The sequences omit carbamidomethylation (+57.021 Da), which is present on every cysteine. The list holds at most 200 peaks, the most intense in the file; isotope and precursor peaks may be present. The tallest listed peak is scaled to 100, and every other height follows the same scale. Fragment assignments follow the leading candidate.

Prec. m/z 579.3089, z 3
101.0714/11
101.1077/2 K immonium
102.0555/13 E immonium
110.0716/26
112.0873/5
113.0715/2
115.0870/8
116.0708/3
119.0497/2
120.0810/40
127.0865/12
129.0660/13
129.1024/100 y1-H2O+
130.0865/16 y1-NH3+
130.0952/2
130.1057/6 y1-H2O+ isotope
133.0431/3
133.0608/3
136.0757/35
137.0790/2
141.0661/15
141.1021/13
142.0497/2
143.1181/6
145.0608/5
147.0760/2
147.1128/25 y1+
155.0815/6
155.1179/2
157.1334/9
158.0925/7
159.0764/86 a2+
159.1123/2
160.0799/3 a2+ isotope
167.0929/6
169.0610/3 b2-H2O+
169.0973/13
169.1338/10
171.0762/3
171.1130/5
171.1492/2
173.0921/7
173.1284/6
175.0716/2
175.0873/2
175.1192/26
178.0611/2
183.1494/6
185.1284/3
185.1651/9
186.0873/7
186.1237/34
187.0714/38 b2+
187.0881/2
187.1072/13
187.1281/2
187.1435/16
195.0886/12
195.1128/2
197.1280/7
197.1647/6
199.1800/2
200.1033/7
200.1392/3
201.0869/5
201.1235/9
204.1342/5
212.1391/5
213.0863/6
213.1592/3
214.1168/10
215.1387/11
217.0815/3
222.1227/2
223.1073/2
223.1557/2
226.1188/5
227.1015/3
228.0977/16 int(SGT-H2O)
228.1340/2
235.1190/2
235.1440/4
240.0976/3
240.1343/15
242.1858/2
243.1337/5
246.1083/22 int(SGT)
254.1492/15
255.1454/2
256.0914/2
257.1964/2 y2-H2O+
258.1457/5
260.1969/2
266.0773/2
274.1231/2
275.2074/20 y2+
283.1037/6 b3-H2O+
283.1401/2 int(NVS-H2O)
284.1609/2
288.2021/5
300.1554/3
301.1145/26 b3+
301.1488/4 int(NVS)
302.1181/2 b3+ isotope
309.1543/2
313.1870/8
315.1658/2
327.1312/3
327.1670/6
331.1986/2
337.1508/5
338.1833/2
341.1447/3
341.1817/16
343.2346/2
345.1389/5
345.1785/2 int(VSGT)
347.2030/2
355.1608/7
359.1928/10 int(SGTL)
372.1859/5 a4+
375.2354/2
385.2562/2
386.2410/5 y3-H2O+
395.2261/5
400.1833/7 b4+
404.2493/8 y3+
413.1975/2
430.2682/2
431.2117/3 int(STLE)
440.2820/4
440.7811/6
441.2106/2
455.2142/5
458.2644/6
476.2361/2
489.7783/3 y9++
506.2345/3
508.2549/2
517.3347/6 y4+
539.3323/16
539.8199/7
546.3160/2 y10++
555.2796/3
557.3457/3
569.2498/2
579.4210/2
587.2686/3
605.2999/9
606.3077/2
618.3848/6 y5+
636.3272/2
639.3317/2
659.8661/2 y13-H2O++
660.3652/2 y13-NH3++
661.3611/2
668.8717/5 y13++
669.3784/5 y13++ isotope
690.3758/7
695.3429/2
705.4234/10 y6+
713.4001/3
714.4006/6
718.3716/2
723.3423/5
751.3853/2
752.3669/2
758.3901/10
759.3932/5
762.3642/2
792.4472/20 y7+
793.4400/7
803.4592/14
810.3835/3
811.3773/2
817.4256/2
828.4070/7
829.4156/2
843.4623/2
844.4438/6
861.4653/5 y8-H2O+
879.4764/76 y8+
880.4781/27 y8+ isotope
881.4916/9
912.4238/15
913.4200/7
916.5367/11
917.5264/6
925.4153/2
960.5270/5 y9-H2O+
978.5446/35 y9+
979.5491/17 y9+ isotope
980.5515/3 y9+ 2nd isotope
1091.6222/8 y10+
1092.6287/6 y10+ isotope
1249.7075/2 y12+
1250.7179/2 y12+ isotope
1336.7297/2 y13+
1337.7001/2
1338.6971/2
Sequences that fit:
- DANVSGTLVSSSTLEKK 0.99
Calculated mass: 1734.9000 Da | Explained intensity: 43% | Bond coverage: 14 of 16 | Precursor neutral mass: 1734.905 Da | Stretches of unproven order: D1-A2, G6-T7

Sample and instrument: The sample analysed here came from Homo sapiens. The sample: strain: primary human umbilical vein endothelial cells (HUVEC); material: cells; extract: nuclear protein fraction; treatment: untreated control; method: Q Exactive, data-dependent label-free. Digestion: trypsin. How were the ions fragmented? By HCD.